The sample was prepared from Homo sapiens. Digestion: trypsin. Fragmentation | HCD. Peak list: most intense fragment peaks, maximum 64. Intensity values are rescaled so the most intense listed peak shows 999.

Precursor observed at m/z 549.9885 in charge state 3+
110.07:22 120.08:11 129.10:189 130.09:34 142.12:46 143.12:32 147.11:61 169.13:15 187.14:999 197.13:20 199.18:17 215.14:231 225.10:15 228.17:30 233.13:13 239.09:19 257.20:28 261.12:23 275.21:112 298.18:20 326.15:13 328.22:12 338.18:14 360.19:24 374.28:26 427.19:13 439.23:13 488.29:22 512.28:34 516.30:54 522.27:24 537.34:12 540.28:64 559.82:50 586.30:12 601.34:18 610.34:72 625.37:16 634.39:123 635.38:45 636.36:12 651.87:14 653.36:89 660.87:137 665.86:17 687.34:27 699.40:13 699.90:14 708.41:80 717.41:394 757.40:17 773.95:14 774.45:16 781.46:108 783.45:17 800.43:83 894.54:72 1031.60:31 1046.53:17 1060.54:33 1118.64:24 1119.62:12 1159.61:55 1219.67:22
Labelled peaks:
147.11: y1
275.21: y2
374.28: y3
537.34: y4
634.39: y5
781.46: y6
894.54: y7
1031.60: y8
516.30: y8++
1118.64: y9
559.82: y9++
1219.67: y10
610.34: y10++
660.87: y11++
717.41: y12++
773.95: y13++
215.14: b2
328.22: b3
129.10: y1-H2O
130.09: y1-NH3
257.20: y2-H2O
601.34: y10-H2O++
708.41: y12-H2O++
197.13: b2-H2O
187.14: a2
225.10: internal-SH
228.17: internal-VK
233.13: internal-PY-CO
261.12: internal-PY
326.15: internal-TSH
338.18: internal-SHL
360.19: internal-PYV
427.19: internal-TTSH
439.23: internal-TSHL
488.29: internal-PYVK
110.07: imm(H)
120.08: imm(F)
774.45: y13++ iso1
ID: TILTTSHLFPYVKK
Est. probability: 0.99
Chemical formula: C79H126N18O20; Theoretical neutral mass: 1646.9396 Da; Intensity explained: 81%; Source protein: Dedicator of cytokinesis protein 10 (DOCK10, Q96BY6); Organism: Homo sapiens; Order taken from the database: none